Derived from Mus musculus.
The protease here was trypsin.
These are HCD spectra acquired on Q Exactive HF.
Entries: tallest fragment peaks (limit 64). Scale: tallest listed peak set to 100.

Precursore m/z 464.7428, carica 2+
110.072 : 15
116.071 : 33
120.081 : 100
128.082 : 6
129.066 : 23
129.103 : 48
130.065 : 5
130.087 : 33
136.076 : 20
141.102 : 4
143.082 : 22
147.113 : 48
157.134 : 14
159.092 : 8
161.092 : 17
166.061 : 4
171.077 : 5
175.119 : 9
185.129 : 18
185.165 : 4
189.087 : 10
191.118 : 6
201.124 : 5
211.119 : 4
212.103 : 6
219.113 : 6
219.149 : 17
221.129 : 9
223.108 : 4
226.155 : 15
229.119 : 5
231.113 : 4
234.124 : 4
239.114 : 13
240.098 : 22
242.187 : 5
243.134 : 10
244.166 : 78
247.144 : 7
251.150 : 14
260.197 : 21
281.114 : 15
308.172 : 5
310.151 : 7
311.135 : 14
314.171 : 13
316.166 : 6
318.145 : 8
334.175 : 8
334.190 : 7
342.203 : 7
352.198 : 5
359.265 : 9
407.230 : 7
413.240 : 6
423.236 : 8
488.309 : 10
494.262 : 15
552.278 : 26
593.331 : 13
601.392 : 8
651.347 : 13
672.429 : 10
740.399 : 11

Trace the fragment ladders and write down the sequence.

A precursor at m/z 464.7428 with charge 2+ means a neutral mass of 927.471 Da.

Reading the y ions from the C-terminus, with water plus a proton (19.018) as the start:
y1 147.113: +128.095 = K
y2 244.166: +97.053 = P
y3 407.230: +163.064 = Y
y4 494.262: +87.032 = S
y5 593.331: +99.069 = V
y6 740.399: +147.068 = F
The gap from the last y ion to the whole peptide (MH+) is 188.08, which corresponds to a gap, perhaps G + M, or S + T

Result: [188.08]FVSYPK, incomplete where a mass is shown.

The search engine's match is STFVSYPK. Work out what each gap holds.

188.08: ST, 188.080 by calculation
Whole peptide: calculated 927.470 Da, measured 927.471.

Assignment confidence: almost certain
Peak labels: F immonium at 120.081, y1-H2O at 129.103, y1-NH3 at 130.087, Y immonium at 136.076, y1 at 147.113, a2 at 161.092, b2-H2O at 171.077, b2 at 189.087, y2-H2O at 226.155, y2 at 244.166, internal FVS-H2O at 316.166, b3-H2O at 318.145, internal FVS at 334.175, y3 at 407.230, y4 at 494.262, y5 at 593.331, y6 at 740.399
Another precursor seems to contribute: QQALEVIK/2 at m/z 464.78, with y2 at 260.197, y3 at 359.265, y4 at 488.309, y5 at 601.392, y6 at 672.429